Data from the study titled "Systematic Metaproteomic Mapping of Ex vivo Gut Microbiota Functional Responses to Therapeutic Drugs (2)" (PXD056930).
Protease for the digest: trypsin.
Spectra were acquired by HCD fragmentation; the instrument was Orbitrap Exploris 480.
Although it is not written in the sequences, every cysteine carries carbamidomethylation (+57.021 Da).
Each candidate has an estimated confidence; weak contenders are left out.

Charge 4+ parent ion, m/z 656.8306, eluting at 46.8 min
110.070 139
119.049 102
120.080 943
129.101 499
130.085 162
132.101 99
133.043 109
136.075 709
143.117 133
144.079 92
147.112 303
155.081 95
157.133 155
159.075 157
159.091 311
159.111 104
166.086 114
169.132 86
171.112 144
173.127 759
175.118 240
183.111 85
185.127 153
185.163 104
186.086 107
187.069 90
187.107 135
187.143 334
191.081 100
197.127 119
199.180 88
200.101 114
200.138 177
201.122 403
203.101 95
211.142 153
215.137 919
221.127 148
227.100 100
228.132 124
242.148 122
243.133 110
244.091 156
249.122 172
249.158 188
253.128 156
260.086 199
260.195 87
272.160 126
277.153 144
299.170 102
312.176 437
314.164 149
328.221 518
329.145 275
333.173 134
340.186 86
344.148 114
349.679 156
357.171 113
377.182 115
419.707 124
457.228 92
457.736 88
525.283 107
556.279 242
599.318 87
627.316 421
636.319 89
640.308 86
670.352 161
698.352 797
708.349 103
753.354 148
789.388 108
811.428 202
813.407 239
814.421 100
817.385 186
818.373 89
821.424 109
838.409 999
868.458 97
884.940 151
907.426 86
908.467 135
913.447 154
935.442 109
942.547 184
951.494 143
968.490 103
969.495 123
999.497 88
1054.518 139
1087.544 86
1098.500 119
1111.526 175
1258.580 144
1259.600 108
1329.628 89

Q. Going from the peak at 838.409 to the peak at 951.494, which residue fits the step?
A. The residue matching the gap of 113.085 is leucine or isoleucine (L/I), residue mass 113.084.

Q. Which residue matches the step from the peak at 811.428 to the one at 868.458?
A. Subtraction gives 57.030, which matches the residue mass of glycine (G) (57.021).

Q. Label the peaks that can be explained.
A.
y1: 175.118
y2: 312.176
y8: 838.409
y8²⁺: 419.707
y9: 951.494
y10: 1111.526
y11: 1258.580
y12: 1329.628
y17²⁺: 907.426
y19²⁺: 999.497
b6: 556.279
b7: 627.316
b7²⁺: 314.164
b8: 698.352
b8²⁺: 349.679
b9: 811.428
b10: 868.458
b12: 1054.518
b25³⁺: 817.385
b18-H2O²⁺: 884.940
a7: 599.318
int AIG: 242.148
int GEG: 244.091
int GLQ: 299.170
int AADA: 329.145
int IGEG: 357.171
Imm-H: 110.070
Imm-F: 120.080
Imm-C(cam): 133.043

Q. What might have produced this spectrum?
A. RAADAAAAIGEGLQAFCIPGSVADHR 0.99

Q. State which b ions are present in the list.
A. b6, b7, b8, b9, b10, b12 and b25.

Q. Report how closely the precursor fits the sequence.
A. +0.3 ppm, based on a calculated m/z of 656.8304.

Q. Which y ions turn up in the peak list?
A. y1, y2, y8, y9, y10, y11, y12, y17 and y19.